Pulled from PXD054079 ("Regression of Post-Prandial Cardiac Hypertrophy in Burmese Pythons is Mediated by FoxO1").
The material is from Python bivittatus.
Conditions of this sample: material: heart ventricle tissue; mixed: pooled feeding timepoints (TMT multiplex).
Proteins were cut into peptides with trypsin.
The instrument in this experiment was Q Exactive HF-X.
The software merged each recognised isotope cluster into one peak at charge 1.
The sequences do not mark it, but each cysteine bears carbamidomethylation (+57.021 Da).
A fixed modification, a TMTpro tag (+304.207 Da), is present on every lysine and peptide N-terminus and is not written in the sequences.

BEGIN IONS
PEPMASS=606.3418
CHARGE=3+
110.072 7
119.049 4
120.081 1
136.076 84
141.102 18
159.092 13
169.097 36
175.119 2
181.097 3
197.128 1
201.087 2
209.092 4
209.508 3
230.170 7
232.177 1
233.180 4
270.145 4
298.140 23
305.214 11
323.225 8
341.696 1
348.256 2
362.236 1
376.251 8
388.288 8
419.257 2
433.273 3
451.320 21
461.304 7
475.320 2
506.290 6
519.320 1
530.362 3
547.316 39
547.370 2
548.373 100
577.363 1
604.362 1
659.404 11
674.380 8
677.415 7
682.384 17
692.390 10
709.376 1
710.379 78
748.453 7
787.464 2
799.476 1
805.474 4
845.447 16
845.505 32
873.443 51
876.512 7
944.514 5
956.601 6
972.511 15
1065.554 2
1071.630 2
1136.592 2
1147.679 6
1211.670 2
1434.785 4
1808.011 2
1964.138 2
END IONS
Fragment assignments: 136.08 imm. Y; 141.10 PA-CO internal; 169.10 PA internal; 197.13 VP internal; 201.09 AE internal; 298.14 PAE internal; 305.21 cleaved tag; 348.26 a1; 376.25 b1; 433.27 b2; 451.32 y1; 519.32 a3; 530.36 y2-H2O; 547.32 b3; 548.37 y2; 659.40 y3-H2O; 677.42 y3; 682.38 a4; 710.38 b4; 748.45 y4; 845.45 a5; 845.51 y5; 873.44 b5; 944.51 a6; 972.51 b6
ID: AGNYYVPAEPK (very high, 99%)
Calculated mass: 1816.0016 Da; Precursor mass error: +1.1 ppm; Intensity explained: 79%; Backbone bonds with an ion: 10 of 10; From protein: Large ribosomal subunit protein uL30 (RPL7, A0A9F2NHL4); Species: Python bivittatus; Measured neutral mass: 1816.004 Da; Residues the ladder does not order: none